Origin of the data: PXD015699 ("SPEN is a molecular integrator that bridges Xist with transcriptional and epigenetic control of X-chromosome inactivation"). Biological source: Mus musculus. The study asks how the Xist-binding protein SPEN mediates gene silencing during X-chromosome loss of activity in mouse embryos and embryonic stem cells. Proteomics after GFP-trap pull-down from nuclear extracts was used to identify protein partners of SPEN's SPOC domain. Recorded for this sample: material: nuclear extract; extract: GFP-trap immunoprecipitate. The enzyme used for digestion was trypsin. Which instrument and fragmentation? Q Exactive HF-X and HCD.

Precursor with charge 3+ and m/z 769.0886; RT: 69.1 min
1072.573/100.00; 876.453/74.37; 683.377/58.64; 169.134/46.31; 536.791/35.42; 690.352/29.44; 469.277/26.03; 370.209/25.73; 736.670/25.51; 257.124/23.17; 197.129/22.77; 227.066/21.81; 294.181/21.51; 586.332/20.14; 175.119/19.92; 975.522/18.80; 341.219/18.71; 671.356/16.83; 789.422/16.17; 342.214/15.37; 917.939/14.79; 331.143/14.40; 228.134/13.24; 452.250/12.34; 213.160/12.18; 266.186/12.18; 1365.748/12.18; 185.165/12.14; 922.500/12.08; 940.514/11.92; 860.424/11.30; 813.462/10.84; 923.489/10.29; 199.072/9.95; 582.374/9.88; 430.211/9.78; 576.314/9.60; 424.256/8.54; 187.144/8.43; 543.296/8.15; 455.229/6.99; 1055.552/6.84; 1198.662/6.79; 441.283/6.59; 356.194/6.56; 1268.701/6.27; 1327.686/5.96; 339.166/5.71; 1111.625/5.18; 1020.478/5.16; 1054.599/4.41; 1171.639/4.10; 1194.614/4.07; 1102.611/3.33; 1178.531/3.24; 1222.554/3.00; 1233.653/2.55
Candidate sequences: {"AANIVIQTEPPVPVSVNSNVTR": "99%"}
Mods: none; Chemical formula: C100H169N29O33; Matched intensity: 72%; From protein: RNA-binding protein 27 (Rbm27, Q5SFM8); Position in protein: 532-553; Organism: Mus musculus; Precursor neutral mass: 2304.244 Da; Residues the ladder does not order: A1-N3, I6-E9, S18-T21
Matched peaks:
1072.573/100.00 <y10>; 876.453/74.37 <y8>; 683.377/58.64 <y13²⁺>; 169.134/46.31 <internal-PV-CO>; 536.791/35.42 <y10²⁺>; 690.352/29.44 <y6>; 469.277/26.03 <b5>; 370.209/25.73 <b4>; 736.670/25.51 <?>; 257.124/23.17 <b3>; 197.129/22.77 <internal-PV>; 227.066/21.81 <?>; 294.181/21.51 <internal-PPV>; 586.332/20.14 <?>; 175.119/19.92 <y1>; 975.522/18.80 <y9>; 341.219/18.71 <internal-VIQ>; 671.356/16.83 <?>; 789.422/16.17 <y7>; 342.214/15.37 <a4>; 917.939/14.79 <?>; 331.143/14.40 <?>; 228.134/13.24 <internal-NI>; 452.250/12.34 <b5-NH3>; 213.160/12.18 <internal-IV>; 266.186/12.18 <?>; 1365.748/12.18 <y13>; 185.165/12.14 <internal-IV-CO>; 922.500/12.08 <b9-H2O>; 940.514/11.92 <b9>; 860.424/11.30 <?>; 813.462/10.84 <?>; 923.489/10.29 <b9-NH3>; 199.072/9.95 <?>; 582.374/9.88 <?>; 430.211/9.78 <?>; 576.314/9.60 <y5>; 424.256/8.54 <?>; 187.144/8.43 <?>; 543.296/8.15 <?>; 455.229/6.99 <?>; 1055.552/6.84 <y10-NH3>; 1198.662/6.79 <?>; 441.283/6.59 <a5>; 356.194/6.56 <?>; 1268.701/6.27 <y12>; 1327.686/5.96 <?>; 339.166/5.71 <?>; 1111.625/5.18 <?>; 1020.478/5.16 <?>; 1054.599/4.41 <?>; 1171.639/4.10 <y11>; 1194.614/4.07 <?>; 1102.611/3.33 <?>; 1178.531/3.24 <?>; 1222.554/3.00 <?>; 1233.653/2.55 <?>